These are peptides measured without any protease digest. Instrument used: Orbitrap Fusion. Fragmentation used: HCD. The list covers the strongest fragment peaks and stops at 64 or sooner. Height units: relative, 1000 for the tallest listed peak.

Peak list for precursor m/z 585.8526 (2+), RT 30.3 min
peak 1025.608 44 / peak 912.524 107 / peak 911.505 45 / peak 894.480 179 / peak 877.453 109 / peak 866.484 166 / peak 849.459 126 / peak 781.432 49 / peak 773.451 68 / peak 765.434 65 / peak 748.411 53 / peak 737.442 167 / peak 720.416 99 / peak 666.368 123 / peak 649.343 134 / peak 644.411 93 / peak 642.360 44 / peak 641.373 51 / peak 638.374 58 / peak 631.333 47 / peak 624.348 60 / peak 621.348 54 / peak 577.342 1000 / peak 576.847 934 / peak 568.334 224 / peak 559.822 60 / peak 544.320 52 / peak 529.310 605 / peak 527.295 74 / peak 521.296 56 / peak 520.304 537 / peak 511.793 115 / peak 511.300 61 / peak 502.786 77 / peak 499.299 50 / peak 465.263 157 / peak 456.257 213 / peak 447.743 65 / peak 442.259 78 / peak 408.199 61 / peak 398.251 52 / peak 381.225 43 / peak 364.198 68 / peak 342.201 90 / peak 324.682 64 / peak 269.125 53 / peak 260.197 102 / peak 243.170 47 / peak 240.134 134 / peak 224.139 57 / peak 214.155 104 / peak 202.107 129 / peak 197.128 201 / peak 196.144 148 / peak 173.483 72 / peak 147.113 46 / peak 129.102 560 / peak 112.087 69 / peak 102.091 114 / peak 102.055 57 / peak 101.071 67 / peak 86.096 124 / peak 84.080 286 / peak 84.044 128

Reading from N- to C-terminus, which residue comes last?
Leucine or isoleucine (L/I)

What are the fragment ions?
260.197 -> y(2), 644.411 -> y(5), 773.451 -> y(6), 398.251 -> b(3), 527.295 -> b(4), 342.201 -> b(5)²⁺, 911.505 -> b(7), 456.257 -> b(7)²⁺, 520.304 -> b(8)²⁺, 243.170 -> y(2)-NH3, 912.524 -> y(7)-NH3, 1025.608 -> y(8)-NH3, 224.139 -> b(2)-H2O, 381.225 -> b(3)-NH3, 666.368 -> b(5)-NH3, 765.434 -> b(6)-NH3, 894.480 -> b(7)-NH3, 447.743 -> b(7)-NH3²⁺, 511.300 -> b(8)-H2O²⁺, 511.793 -> b(8)-NH3²⁺, 101.071 -> a(1), 214.155 -> a(2), 499.299 -> a(4), 576.847 -> prec-H2O²⁺, 577.342 -> prec-NH3²⁺, 84.044 -> immonium E-H2O, 84.080 -> immonium K-NH3, 86.096 -> immonium L/I, 102.055 -> immonium E, 112.087 -> immonium R-NH3

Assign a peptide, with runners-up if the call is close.
QLRERVEKL
P(correct): 99%